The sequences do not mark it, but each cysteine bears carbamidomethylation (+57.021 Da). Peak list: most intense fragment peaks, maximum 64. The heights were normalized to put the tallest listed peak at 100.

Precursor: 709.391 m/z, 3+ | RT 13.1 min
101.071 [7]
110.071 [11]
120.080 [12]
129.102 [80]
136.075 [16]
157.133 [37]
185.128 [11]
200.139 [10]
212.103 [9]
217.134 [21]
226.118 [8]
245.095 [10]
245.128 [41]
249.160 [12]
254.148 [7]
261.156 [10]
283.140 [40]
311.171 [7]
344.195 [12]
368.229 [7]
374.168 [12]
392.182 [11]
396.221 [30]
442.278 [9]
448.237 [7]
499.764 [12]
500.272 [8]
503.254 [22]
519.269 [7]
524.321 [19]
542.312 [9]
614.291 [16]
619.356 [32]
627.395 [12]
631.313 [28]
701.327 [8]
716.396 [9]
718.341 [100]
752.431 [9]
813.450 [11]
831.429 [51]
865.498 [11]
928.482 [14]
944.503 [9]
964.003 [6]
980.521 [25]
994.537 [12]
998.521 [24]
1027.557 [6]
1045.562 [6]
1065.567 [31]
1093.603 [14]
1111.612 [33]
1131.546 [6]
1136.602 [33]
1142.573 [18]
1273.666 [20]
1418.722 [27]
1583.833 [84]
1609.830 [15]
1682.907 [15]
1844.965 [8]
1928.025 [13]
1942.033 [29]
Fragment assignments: y3 +GGK (261.156), y5 +NQ (503.254), y6 +Q (631.313), y7 +S (718.341), y8 +L (831.429), y9 +L (944.503), y10 +T (1045.562), y13 +PFE (1418.722), y17 (1844.965), y18 +P (1942.033), b2 +AL (185.128), y1-H2O (129.102), y6-NH3 (614.291), y7-NH3 (701.327), y10-H2O (1027.557), a2 (157.133), int. PGQ (283.140), int. PFE (374.168), int. LPGQ (396.221), int. PGQLK (524.321), Q immonium (101.071), F immonium (120.080)
Top candidate: ALPGQLKPFETLLSQNQGGK
Match probability: 99%
Share of listed intensity explained: 45%

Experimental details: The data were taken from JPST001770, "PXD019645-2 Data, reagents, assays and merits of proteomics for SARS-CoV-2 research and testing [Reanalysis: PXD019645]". The digesting enzyme was trypsin. Spectra were acquired on Orbitrap Fusion Lumos.